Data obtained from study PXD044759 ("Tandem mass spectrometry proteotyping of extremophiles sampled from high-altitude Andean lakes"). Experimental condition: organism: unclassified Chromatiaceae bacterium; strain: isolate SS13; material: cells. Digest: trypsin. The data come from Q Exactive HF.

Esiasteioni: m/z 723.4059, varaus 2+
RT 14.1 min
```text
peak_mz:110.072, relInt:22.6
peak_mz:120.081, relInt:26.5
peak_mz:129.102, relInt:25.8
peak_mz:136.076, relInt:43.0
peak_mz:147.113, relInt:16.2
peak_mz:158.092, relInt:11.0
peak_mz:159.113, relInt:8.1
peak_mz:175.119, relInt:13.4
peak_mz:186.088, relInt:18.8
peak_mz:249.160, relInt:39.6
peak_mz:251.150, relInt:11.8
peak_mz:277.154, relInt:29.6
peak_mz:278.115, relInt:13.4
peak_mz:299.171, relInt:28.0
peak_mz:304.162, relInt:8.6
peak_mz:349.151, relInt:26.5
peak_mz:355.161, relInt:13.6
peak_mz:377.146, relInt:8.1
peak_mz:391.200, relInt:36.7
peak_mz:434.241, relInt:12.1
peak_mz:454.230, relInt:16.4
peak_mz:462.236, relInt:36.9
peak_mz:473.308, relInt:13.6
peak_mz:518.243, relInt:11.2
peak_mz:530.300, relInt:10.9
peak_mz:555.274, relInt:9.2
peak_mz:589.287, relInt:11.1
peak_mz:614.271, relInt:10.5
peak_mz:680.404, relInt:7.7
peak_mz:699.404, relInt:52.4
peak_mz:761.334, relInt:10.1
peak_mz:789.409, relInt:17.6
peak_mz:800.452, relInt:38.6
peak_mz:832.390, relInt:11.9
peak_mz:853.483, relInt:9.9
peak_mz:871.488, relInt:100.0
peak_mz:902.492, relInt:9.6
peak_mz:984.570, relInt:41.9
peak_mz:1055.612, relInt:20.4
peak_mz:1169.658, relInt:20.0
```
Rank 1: IYNAIATPEQVVK
How sure: high
Competing matches: none close
Measured neutral mass: 1444.797 Da | Residues the ladder does not order: I1-Y2, P8-E9, Q10-V12
Identified fragments:
```text
peak_mz:110.072, relInt:22.6, label:unassigned
peak_mz:120.081, relInt:26.5, label:unassigned
peak_mz:129.102, relInt:25.8, label:y(1)-18
peak_mz:136.076, relInt:43.0, label:Imm-Y
peak_mz:147.113, relInt:16.2, label:y(1)
peak_mz:158.092, relInt:11.0, label:int NA-28
peak_mz:159.113, relInt:8.1, label:unassigned
peak_mz:175.119, relInt:13.4, label:unassigned
peak_mz:186.088, relInt:18.8, label:int NA
peak_mz:249.160, relInt:39.6, label:a(2)
peak_mz:251.150, relInt:11.8, label:unassigned
peak_mz:277.154, relInt:29.6, label:b(2)
peak_mz:278.115, relInt:13.4, label:int YN
peak_mz:299.171, relInt:28.0, label:int NAI
peak_mz:304.162, relInt:8.6, label:unassigned
peak_mz:349.151, relInt:26.5, label:int YNA
peak_mz:355.161, relInt:13.6, label:int PEQ
peak_mz:377.146, relInt:8.1, label:unassigned
peak_mz:391.200, relInt:36.7, label:b(3)
peak_mz:434.241, relInt:12.1, label:a(4)
peak_mz:454.230, relInt:16.4, label:int PEQV
peak_mz:462.236, relInt:36.9, label:b(4)
peak_mz:473.308, relInt:13.6, label:y(4)
peak_mz:518.243, relInt:11.2, label:unassigned
peak_mz:530.300, relInt:10.9, label:unassigned
peak_mz:555.274, relInt:9.2, label:unassigned
peak_mz:589.287, relInt:11.1, label:unassigned
peak_mz:614.271, relInt:10.5, label:unassigned
peak_mz:680.404, relInt:7.7, label:unassigned
peak_mz:699.404, relInt:52.4, label:y(6)
peak_mz:761.334, relInt:10.1, label:unassigned
peak_mz:789.409, relInt:17.6, label:unassigned
peak_mz:800.452, relInt:38.6, label:y(7)
peak_mz:832.390, relInt:11.9, label:unassigned
peak_mz:853.483, relInt:9.9, label:y(8)-18
peak_mz:871.488, relInt:100.0, label:y(8)
peak_mz:902.492, relInt:9.6, label:unassigned
peak_mz:984.570, relInt:41.9, label:y(9)
peak_mz:1055.612, relInt:20.4, label:y(10)
peak_mz:1169.658, relInt:20.0, label:y(11)
```